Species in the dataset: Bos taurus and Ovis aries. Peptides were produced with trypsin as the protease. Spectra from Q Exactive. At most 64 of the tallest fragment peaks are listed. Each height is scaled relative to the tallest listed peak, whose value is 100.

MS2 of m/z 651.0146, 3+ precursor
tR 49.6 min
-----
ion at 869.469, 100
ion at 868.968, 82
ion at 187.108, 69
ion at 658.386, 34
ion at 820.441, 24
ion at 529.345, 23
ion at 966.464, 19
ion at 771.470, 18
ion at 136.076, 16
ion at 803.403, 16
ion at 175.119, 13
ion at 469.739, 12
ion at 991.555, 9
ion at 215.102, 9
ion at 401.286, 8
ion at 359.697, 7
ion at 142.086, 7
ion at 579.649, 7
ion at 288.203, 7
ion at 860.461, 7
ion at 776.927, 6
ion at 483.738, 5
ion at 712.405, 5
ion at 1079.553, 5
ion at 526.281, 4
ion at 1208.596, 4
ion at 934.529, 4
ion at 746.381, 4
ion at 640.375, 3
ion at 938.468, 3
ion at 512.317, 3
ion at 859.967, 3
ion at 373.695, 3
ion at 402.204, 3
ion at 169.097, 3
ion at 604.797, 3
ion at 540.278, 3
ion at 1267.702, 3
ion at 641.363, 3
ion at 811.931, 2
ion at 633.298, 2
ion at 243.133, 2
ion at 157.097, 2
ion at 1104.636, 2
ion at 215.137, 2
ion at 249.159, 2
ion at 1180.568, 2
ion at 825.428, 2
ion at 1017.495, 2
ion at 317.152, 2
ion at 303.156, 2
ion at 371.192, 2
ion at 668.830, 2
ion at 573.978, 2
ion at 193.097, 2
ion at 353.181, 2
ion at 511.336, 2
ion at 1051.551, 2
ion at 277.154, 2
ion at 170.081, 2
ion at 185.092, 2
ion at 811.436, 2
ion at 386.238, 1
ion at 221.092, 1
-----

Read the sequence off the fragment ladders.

A neutral mass of 1950.022 Da follows from the precursor at m/z 651.0146 with charge 3+.

y ladder, read from the C-terminal end, beginning with water plus a proton (19.018):
y1 175.119: +156.101 = R
y2 288.203: +113.084 = L/I
y3 401.286: +113.083 = L/I
y4 529.345: +128.059 = Q
y5 658.386: +129.041 = E
y6 771.470: +113.084 = L/I
y7 934.529: +163.059 = Y
y8 991.555: +57.026 = G
y9 1104.636: +113.081 = L/I
y10 1267.702: +163.066 = Y
Final y -> MH+: 683.33 = a gap that this step does not resolve

b ions: N-terminus first, starting mass one proton (1.007):
b2 215.102: +214.095 = a mass that would fit D + V
b 1017.495: +802.393 = a gap that this step does not resolve
b 1180.568: +163.073 = Y

b 215.102 plus y 1267.702 differs from the neutral mass plus two protons by 469.23 = a gap that this step does not resolve

Putting the steps together: <gap 214.095><gap 469.23>YLGYLEQLLR. This is not a full sequence. Each L may be isoleucine.

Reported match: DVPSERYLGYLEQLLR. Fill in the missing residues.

- DV: calculated 214.095, observed 214.095
- PSER: calculated 469.228, observed 469.23
Whole peptide: calculated 1950.021 Da, measured 1950.022.

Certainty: very strong
Fragment ions: 136.076: Imm-Y | 157.097: int PS-CO | 175.119: y1 | 185.092: int PS | 187.108: a2 | 193.097: int GY-CO | 215.102: b2 | 215.137: int LE-CO | 221.092: int GY | 243.133: int LE | 249.159: int YL-CO | 277.154: int YL | 288.203: y2 | 353.181: int LEQ-H2O | 371.192: int LEQ | 386.238: y6^2+ | 401.286: y3 | 511.336: y4-H2O | 512.317: y4-NH3 | 529.345: y4 | 579.649: y14^3+ | 633.298: int PSERY | 640.375: y5-H2O | 641.363: y5-NH3 | 658.386: y5 | 712.405: y11^2+ | 746.381: int PSERYL | 771.470: y6 | 776.927: y12^2+ | 811.436: y13-H2O^2+ | 811.931: y13-NH3^2+ | 820.441: y13^2+ | 859.967: y14-H2O^2+ | 860.461: y14-NH3^2+ | 868.968: y14^2+ | 869.469: y14^2+ iso1 | 934.529: y7 | 991.555: y8 | 1017.495: b9 | 1104.636: y9 | 1180.568: b10 | 1267.702: y10